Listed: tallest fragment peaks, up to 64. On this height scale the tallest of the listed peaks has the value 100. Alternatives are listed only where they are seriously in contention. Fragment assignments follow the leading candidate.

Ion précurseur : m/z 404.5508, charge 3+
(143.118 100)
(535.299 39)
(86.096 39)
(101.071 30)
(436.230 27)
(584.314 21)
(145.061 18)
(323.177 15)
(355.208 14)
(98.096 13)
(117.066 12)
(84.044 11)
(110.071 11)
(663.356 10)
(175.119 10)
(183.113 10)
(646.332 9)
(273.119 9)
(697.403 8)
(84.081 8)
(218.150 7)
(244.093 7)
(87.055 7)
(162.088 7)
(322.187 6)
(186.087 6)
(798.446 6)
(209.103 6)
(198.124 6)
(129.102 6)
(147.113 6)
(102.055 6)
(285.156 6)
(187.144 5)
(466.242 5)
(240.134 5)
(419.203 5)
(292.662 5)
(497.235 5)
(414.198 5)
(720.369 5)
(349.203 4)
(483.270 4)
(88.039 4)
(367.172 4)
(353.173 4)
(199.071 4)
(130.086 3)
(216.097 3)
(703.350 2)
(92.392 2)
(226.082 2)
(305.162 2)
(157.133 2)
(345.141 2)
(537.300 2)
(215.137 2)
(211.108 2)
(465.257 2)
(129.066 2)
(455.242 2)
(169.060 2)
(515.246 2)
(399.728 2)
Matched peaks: 147.11 -> y1 +K, 218.15 -> y2 +A, 355.21 -> y3 +H, 483.27 -> y4 +Q, 584.31 -> y5 +T, 292.66 -> y5++, 697.40 -> y6 +L, 349.20 -> y6++, 798.45 -> y7 +T, 399.73 -> y7++, 285.16 -> b2 +(cam)-LN, 414.20 -> b3 +E, 515.25 -> b4 +T, 129.10 -> y1-H2O, 130.09 -> y1-NH3, 465.26 -> y4-H2O, 466.24 -> y4-NH3, 455.24 -> y8-H2O++, 497.24 -> b4-H2O, 143.12 -> a1, 187.14 -> internal TL-CO, 209.10 -> internal HA, 215.14 -> internal TL, 216.10 -> internal NE-CO, 226.08 -> internal NE-H2O, 244.09 -> internal NE, 345.14 -> internal NET, 367.17 -> internal TQH, 84.04 -> Imm-E-H2O, 84.08 -> Imm-K-NH3, 86.10 -> Imm-L/I, 87.06 -> Imm-N, 101.07 -> Imm-Q, 102.06 -> Imm-E, 110.07 -> Imm-H
Putative peptide: (cam)-LNETLTQHAK
Confidence: 0.75
Runners-up: none close
Precursor neutral mass: 1210.631 Da

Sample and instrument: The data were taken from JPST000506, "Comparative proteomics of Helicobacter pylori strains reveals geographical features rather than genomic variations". Recorded for this sample: organism: Helicobacter pylori. Peptides were generated by digestion with trypsin.